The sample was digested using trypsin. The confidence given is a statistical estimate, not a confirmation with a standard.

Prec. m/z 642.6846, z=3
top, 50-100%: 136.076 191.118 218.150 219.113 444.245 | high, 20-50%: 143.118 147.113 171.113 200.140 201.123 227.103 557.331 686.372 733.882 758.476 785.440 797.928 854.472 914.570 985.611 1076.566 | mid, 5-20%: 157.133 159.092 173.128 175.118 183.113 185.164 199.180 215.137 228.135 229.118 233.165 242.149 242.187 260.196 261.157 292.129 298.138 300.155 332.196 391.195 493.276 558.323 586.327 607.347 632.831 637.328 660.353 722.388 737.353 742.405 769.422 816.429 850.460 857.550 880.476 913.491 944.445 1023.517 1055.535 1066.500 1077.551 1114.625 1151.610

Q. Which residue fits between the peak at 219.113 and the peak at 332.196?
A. The distance between the peaks is 113.083, which fits the residue mass of leucine or isoleucine (L/I), 113.084.

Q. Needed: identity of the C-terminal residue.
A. Lysine (K)

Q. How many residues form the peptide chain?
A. Residue count: 16.

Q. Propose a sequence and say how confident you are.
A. AFLKFDKYQVELPEAK - 99%

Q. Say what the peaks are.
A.
136.076 imm Y
147.113 y1+
191.118 a2+
200.140 y2-H2O+
201.123 y2-NH3+
218.150 y2+
219.113 b2+
227.103 int(PE)
228.135 int(QV)
229.118 int(VE)
242.187 int(LK)
292.129 int(YQ)
298.138 int(PEA)
332.196 b3+
391.195 int(KFD)
444.245 y4+
557.331 y5+
660.353 y11++
686.372 y6+
722.388 b6+
733.882 y12++
785.440 y7+
797.928 y13++
854.472 y14++
913.491 y8+
1076.566 y9+

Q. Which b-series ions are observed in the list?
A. b2, b3 and b6.

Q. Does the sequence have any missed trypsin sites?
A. Cleavage did not occur after K4 and K7; the total is 2.

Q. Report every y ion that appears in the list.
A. y1, y2, y4, y5, y6, y7, y8, y9, y11, y12, y13 and y14.

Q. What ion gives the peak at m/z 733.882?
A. Ion y12++ is the peak at m/z 733.882: the last 12 residues (FDKYQVELPEAK), charge 2+.